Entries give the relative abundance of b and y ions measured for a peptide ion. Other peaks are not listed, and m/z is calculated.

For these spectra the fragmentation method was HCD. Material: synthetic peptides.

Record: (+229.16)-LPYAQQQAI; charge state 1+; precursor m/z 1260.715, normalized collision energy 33
343.254, 100% b(1); 440.307, 12% b(2); 587.315, 8% y(5); 603.370, 37% b(3); 674.407, 44% b(4); 802.466, 43% b(5); 918.468, 35% y(8); 930.525, 41% b(6); 1058.583, 37% b(7); 1129.620, 20% b(8)

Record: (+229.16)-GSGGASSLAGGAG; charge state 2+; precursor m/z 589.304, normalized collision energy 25
147.076, 27% y(2); 204.098, 34% y(3); 261.119, 43% y(4); 332.156, 34% y(5); 445.241, 18% y(6); 488.267, 68% b(4); 559.304, 61% b(5); 646.336, 36% b(6); 733.368, 82% b(7); 846.452, 86% b(8);
917.489, 100% b(9); 974.510, 36% b(10); 1031.532, 23% b(11)

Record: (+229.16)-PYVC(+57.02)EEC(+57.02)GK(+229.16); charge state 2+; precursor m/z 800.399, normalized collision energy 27
376.276, 26% y(1); 433.297, 36% y(2); 490.286, 67% b(2); 589.355, 100% b(3); 593.328, 61% y(3); 722.370, 67% y(4); 749.385, 24% b(4); 878.428, 40% b(5); 1011.444, 83% y(6); 1110.512, 34% y(7);
1167.501, 15% b(7); 1273.575, 14% y(8)

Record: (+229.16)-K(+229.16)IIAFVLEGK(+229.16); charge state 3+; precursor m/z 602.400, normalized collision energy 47
294.218, 52% b(1) 2+; 350.760, 76% b(2) 2+; 376.276, 37% y(1); 407.302, 100% b(3) 2+; 433.297, 65% y(2); 442.820, 94% b(4) 2+; 516.354, 38% b(5) 2+; 562.340, 41% y(3); 565.889, 8% b(6) 2+; 587.428, 30% b(1);
622.431, 1% b(7) 2+; 675.424, 30% y(4); 700.512, 17% b(2); 774.492, 8% y(5); 813.596, 16% b(3); 884.633, 17% b(4); 921.561, 4% y(6); 992.598, 4% y(7); 1031.702, 7% b(5); 1105.682, 1% y(8);
1130.770, 2% b(6); 1218.766, 1% y(9)

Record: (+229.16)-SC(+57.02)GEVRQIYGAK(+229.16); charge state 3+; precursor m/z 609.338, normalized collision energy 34
317.202, 8% b(1); 334.202, 3% y(4) 2+; 376.276, 21% y(1); 447.313, 9% y(2); 459.737, 25% b(6) 2+; 477.233, 4% b(2); 504.334, 32% y(3); 523.766, 6% b(7) 2+; 534.254, 4% b(3); 582.359, 100% y(8) 2+;
661.840, 4% b(9) 2+; 663.297, 56% b(4); 667.398, 38% y(4); 675.391, 6% y(10) 2+; 725.869, 6% b(11) 2+; 755.406, 9% y(11) 2+; 762.365, 10% b(5); 780.482, 9% y(5); 908.540, 9% y(6)

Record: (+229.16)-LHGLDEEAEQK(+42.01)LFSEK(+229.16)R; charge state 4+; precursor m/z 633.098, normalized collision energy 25
240.660, 7% b(2) 2+; 269.171, 16% b(3) 2+; 325.713, 18% b(4) 2+; 331.213, 5% y(3) 2+; 374.729, 7% y(4) 2+; 383.226, 61% b(5) 2+; 447.748, 42% b(6) 2+; 448.264, 28% y(5) 2+; 479.275, 6% y(9) 3+; 480.313, 15% b(2);
502.954, 11% y(10) 3+; 504.806, 17% y(6) 2+; 512.269, 80% b(7) 2+; 537.335, 11% b(3); 547.788, 40% b(8) 2+; 589.858, 23% y(7) 2+; 612.309, 24% b(9) 2+; 650.419, 10% b(4); 653.888, 45% y(8) 2+; 676.338, 9% b(10) 2+;
718.409, 62% y(9) 2+; 753.927, 100% y(10) 2+; 761.391, 7% b(11) 2+; 765.446, 8% b(5); 817.933, 4% b(12) 2+; 818.449, 53% y(11) 2+; 882.970, 25% y(12) 2+; 894.488, 5% b(6); 940.484, 34% y(13) 2+; 1023.531, 6% b(7)

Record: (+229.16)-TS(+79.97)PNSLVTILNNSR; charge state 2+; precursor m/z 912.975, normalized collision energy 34
175.119, 35% y(1); 262.151, 11% y(2); 331.218, 45% b(1); 376.194, 12% y(3); 490.237, 14% y(4); 498.216, 41% b(2); 603.321, 19% y(5); 709.312, 5% b(4); 716.405, 15% y(6); 817.453, 25% y(7);
916.521, 19% y(8); 1008.496, 10% b(7); 1029.605, 12% y(9); 1116.637, 10% y(10); 1327.733, 100% y(12)

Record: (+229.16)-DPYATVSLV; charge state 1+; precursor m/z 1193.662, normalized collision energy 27
345.197, 69% b(1); 442.250, 3% b(2); 605.313, 27% b(3); 676.350, 55% b(4); 777.398, 62% b(5); 849.472, 27% y(8); 876.466, 100% b(6); 963.498, 70% b(7); 1076.583, 59% b(8)

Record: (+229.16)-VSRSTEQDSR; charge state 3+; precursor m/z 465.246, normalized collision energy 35
175.119, 9% y(1); 262.151, 67% y(2); 286.690, 5% b(3) 2+; 329.239, 2% b(1); 377.178, 2% y(3); 445.251, 7% b(6) 2+; 505.237, 5% y(4); 509.280, 4% b(7) 2+; 566.793, 100% b(8) 2+; 610.309, 5% b(9) 2+;
634.279, 3% y(5); 735.327, 1% y(6); 822.359, 2% y(7)

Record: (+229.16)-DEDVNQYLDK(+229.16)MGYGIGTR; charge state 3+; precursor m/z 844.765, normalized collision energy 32
175.119, 17% y(1); 345.197, 8% b(1); 589.267, 33% b(3); 606.342, 100% y(9) 2+; 663.856, 8% y(10) 2+; 688.335, 8% b(4); 723.378, 17% y(7); 854.419, 8% y(8); 905.458, 8% b(11) 2+; 930.437, 17% b(6);
972.514, 33% y(15) 2+; 1179.588, 8% b(17) 2+; 1321.611, 17% b(9)